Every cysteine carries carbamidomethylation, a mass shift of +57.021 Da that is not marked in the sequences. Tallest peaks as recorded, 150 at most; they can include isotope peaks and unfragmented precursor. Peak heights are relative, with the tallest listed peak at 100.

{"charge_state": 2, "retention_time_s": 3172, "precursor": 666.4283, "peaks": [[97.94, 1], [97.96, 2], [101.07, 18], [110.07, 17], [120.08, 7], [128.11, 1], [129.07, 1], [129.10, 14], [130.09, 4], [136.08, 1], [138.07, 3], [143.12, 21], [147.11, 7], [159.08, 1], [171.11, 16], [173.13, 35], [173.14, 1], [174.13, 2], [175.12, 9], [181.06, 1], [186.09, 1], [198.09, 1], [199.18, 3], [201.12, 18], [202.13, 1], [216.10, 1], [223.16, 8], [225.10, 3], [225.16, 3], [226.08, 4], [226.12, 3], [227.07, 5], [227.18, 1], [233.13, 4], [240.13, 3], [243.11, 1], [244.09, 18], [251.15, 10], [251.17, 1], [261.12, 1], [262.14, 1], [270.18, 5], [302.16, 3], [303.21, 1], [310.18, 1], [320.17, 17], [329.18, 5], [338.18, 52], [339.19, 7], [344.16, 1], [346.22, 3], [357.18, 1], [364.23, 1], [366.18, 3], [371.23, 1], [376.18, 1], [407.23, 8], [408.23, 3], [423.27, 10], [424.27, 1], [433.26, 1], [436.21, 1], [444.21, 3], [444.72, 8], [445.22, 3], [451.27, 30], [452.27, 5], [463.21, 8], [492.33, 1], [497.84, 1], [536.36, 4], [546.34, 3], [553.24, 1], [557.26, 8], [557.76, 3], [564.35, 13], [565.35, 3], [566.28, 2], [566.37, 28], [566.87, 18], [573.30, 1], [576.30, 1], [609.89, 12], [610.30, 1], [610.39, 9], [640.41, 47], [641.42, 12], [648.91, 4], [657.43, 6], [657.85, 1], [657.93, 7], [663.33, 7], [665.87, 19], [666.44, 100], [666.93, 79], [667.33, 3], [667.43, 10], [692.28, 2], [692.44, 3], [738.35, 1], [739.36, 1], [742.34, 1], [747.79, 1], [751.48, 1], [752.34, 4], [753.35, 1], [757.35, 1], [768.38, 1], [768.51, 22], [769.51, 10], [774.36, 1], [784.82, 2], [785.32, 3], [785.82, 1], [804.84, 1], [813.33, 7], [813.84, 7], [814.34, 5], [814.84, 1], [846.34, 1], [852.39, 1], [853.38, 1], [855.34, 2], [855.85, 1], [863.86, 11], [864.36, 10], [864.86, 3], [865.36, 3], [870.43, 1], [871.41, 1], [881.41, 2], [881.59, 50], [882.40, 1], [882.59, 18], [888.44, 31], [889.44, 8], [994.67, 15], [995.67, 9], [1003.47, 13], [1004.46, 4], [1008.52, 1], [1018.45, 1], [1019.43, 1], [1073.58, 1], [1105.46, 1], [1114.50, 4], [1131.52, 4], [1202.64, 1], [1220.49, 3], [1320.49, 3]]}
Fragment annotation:
ion	m/z
immonium H	110.07
a2	173.13
a2+i	174.13
y1	175.12
internal IL-CO	199.18
b2	201.12
b2+i	202.13
internal HI-CO	223.16
internal SH	225.10
internal IL	227.18
internal HI	251.15
b3-H2O	320.17
b3	338.18
b3+i	339.19
internal HIL	364.23
a4	423.27
a4+i	424.27
b4-H2O	433.26
b4	451.27
b4+i	452.27
internal HILK	492.33
y9^2	497.84
a5	536.36
b5-H2O	546.34
b5	564.35
b5+i	565.35
y10^2	566.37
y10^2+i	566.87
y11^2	609.89
y11^2+i	610.39
y6	640.41
y6+i	641.42
b6	692.44
y7-NH3	751.48
y7	768.51
y7+i	769.51
y8	881.59
y8+i	882.59
y9	994.67
y9+i	995.67
Rank 1: LSHILKPAIIAR
Chance of being right: 99%
PTMs: none | Elemental formula: C62H110N18O14 | Theoretical neutral mass: 1330.8449 Da | Error: -2.1 ppm | Bond coverage: 7 of 11 | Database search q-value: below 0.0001

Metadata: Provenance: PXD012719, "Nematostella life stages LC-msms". Sample organism: Nematostella vectensis. The proteins underwent trypsin digestion. Fragmentation: HCD; instrument: Q Exactive.